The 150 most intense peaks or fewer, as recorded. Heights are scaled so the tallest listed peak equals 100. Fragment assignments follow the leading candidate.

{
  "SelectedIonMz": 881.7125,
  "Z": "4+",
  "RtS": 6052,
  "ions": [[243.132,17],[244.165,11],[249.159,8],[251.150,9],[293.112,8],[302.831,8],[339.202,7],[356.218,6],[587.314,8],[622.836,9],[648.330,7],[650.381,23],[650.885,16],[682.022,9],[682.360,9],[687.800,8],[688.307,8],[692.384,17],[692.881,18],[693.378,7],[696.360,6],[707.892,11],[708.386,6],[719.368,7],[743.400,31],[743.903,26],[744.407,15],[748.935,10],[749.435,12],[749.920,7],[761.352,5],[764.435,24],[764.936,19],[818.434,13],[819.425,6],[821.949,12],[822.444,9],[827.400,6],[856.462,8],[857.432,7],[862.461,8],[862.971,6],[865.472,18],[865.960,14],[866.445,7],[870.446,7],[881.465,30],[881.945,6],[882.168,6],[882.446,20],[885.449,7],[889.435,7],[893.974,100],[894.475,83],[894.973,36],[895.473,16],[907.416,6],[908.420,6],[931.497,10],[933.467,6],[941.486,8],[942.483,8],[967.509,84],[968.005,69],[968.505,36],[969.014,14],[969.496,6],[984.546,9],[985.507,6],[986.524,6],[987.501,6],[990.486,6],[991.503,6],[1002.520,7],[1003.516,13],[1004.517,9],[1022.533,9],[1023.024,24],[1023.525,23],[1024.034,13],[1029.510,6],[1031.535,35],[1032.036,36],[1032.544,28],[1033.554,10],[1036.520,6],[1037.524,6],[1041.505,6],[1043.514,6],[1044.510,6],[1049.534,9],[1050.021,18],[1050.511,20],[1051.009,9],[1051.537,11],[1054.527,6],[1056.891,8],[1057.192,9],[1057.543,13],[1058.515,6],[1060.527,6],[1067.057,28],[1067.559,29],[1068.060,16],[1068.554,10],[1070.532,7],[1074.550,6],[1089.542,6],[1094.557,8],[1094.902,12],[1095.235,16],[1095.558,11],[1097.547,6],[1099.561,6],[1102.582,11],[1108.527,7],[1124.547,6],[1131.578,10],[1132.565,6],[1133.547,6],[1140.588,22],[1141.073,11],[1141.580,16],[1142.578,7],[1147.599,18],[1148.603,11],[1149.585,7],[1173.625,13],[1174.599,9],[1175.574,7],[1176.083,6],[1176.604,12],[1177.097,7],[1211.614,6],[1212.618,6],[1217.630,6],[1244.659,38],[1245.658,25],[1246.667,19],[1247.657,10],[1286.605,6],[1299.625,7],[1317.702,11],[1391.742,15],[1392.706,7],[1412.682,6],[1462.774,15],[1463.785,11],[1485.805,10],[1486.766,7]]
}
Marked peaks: 650.381 -> y(12)^2, 707.892 -> y(13)^2 +D, 764.435 -> y(14)^2 +L, 821.949 -> y(15)^2 +D, 865.472 -> y(16)^2 +S, 893.974 -> y(17)^2 +G, 967.509 -> y(18)^2 +F, 1031.535 -> y(19)^2 +Q, 1067.057 -> y(20)^2 +A, 1140.588 -> y(21)^2 +F, 1211.614 -> y(23)^2 +AA, 1056.891 -> y(29)^3, 1094.557 -> y(30)^3 +L, 243.132 -> b(2) +LE, 356.218 -> b(3) +L, 1003.516 -> b(8), 1102.582 -> b(9) +V, 1173.625 -> b(10) +A, 587.314 -> b(10)^2, 1244.659 -> b(11) +A, 622.836 -> b(11)^2, 1391.742 -> b(12) +F, 696.360 -> b(12)^2, 1462.774 -> b(13) +A, 941.486 -> b(17)^2, 885.449 -> y(17)-NH3^2, 1022.533 -> y(19)-H2O^2, 1023.024 -> y(19)-NH3^2, 1131.578 -> y(21)-H2O^2, 856.462 -> b(7)-H2O, 985.507 -> b(8)-H2O, 889.435 -> b(16)-NH3^2, 990.486 -> b(18)-NH3^2, 1175.574 -> b(22)-NH3^2, 650.885 -> y(12)^2 M+1, 764.936 -> y(14)^2 M+1, 822.444 -> y(15)^2 M+1, 894.475 -> y(17)^2 M+1, 894.973 -> y(17)^2 M+2, 895.473 -> y(17)^2 M+3, 968.005 -> y(18)^2 M+1, 968.505 -> y(18)^2 M+2, 969.014 -> y(18)^2 M+3, 1004.517 -> b(8) M+1, 1023.525 -> y(19)-NH3^2 M+1, 1024.034 -> y(19)-NH3^2 M+2, 1032.036 -> y(19)^2 M+1, 1032.544 -> y(19)^2 M+2, 1067.559 -> y(20)^2 M+1, 1068.060 -> y(20)^2 M+2, 1068.554 -> y(20)^2 M+3, 1176.083 -> b(22)-NH3^2 M+1, 1245.658 -> b(11) M+1, 1246.667 -> b(11) M+2, 1463.785 -> b(13) M+1
Hits:
* LELAQYREVAAFAQFGSDLDAATQQLLSRGVR: fairly confident
Modified residues: none
Elemental formula: C155H247N45O49
Calculated mass: 3522.8219 Da
Share of listed intensity explained: 57%
Cleavages seen: 15 of 31
From protein: ATP synthase F(1) complex subunit alpha, mitochondrial (Atp5f1a, Q03265)
Location: 435-466
Observed mass: 3522.821 Da
Stretches of unproven order: L1-E2, A4-E8, A21-R32

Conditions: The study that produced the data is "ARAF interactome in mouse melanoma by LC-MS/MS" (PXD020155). The sample derives from Mus musculus. Sample conditions: strain: NRAS-mutated mouse melanoma cells; material: cultured melanoma cells; medium: HAM F-12 with 10% fetal bovine serum; extract: anti-ARAF immunoprecipitation, on-bead tryptic digest. The proteins had been digested by trypsin. Tandem mass spectra were obtained on Q Exactive HF-X by means of HCD fragmentation.